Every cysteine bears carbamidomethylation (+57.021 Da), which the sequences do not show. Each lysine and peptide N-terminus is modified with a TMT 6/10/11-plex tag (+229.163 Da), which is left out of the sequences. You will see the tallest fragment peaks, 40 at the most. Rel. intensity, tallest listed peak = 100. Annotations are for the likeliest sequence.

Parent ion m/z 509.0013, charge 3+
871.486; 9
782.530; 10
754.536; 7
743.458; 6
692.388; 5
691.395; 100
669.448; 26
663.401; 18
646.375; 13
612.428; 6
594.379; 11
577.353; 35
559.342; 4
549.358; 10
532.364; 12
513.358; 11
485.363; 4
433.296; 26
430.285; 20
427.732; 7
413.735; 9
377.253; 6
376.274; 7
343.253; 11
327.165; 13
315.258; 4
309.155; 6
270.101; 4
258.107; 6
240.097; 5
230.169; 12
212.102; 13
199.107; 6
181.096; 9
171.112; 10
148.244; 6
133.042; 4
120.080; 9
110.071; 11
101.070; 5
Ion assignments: b5 (669.45); y2 (433.30); intact tag (230.17); y3 (532.36); b1 (343.25); b3 (513.36); b6 (782.53); y1 (376.27); a6 (754.54); y5 (743.46); b4 (612.43); a1 (315.26); a3 (485.36)
Sequence: IGIVGLPNVGK
Match probability: 0.99
Modifications: only the fixed ones
Calculated monoisotopic mass: 1523.9805 Da
Bonds covered: 8 of 10
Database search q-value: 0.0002
Species: Felis catus

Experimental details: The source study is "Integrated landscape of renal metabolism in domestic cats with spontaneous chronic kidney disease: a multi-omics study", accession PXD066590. This sample is of Felis catus origin. Recorded for this sample: material: kidney cortex. The protease here was trypsin. The instrument used was Orbitrap Fusion Lumos.